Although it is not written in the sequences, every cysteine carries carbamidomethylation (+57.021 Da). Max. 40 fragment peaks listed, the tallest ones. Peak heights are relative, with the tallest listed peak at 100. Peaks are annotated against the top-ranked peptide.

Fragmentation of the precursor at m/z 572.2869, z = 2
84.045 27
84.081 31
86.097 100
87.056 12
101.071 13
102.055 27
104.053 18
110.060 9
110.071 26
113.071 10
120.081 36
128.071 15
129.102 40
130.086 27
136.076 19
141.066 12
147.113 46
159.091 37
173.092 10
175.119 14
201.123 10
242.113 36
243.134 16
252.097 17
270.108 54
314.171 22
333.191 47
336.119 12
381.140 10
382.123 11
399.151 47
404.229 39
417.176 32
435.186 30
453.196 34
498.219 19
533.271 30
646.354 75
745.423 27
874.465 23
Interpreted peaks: 86.097 immonium L/I, 646.354 y5, 270.108 b2, 333.191 y2, 399.151 b3, 147.113 y1, 129.102 y1-H2O, 404.229 y3, 159.091 immonium W, 242.113 a2, 84.081 immonium K-NH3, 533.271 y4, 84.045 immonium E-H2O, 745.423 y6, 102.055 immonium E, 130.086 y1-NH3, 874.465 y7, 314.171 LEA internal, 498.219 b4, 252.097 b2-H2O, 243.134 LE internal, 128.071 a1, 87.056 immonium N, 382.123 b3-NH3, 381.140 b3-H2O
Putative peptide: (+26.02)-ENEVLEAWK [85%]
Precursor error: -1.3 ppm
Share of listed intensity explained: 75%
Bonds covered: 7 of 8
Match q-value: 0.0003
Protein's organism: Mus musculus
Neutral mass: 1142.559 Da

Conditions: Taxon: Mus musculus. Sample details: material: whole brain lysate immunoprecipitate; treatment: control IgG IP; extract: gel plug in-gel tryptic digest. Proteolysis: trypsin. Measured on Q Exactive Plus.